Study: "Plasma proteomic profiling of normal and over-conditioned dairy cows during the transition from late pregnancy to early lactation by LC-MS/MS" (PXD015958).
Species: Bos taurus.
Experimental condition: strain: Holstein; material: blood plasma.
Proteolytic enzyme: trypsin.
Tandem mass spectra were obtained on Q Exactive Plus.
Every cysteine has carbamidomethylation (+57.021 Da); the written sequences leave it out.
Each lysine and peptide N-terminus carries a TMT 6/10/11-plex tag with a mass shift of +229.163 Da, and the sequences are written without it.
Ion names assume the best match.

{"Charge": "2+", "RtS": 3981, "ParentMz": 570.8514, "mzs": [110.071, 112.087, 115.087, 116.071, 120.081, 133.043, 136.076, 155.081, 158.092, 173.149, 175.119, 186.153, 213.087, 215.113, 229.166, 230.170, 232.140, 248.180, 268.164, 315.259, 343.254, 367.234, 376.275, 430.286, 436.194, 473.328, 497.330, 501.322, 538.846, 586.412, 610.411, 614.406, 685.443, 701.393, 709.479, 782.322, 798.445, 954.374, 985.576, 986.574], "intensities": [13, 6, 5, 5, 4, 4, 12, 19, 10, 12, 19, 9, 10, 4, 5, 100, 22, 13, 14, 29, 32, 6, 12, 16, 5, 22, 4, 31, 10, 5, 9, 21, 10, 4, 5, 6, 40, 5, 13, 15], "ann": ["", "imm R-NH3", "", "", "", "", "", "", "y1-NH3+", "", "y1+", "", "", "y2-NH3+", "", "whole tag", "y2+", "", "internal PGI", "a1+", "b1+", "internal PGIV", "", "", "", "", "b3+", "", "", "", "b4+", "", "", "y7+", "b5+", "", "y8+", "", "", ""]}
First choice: LPGIVAEGR 99%
Modified residues: only the fixed ones | Precursor error: +1.5 ppm | Intensity explained: 52% | Bonds covered: 7 of 8 | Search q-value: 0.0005 | Source protein: Antithrombin-III (SERPINC1, P41361) | Position in protein: 384-392 | Species: Bos taurus | Precursor neutral mass: 1139.688 Da | Stretches of unproven order: A6-E7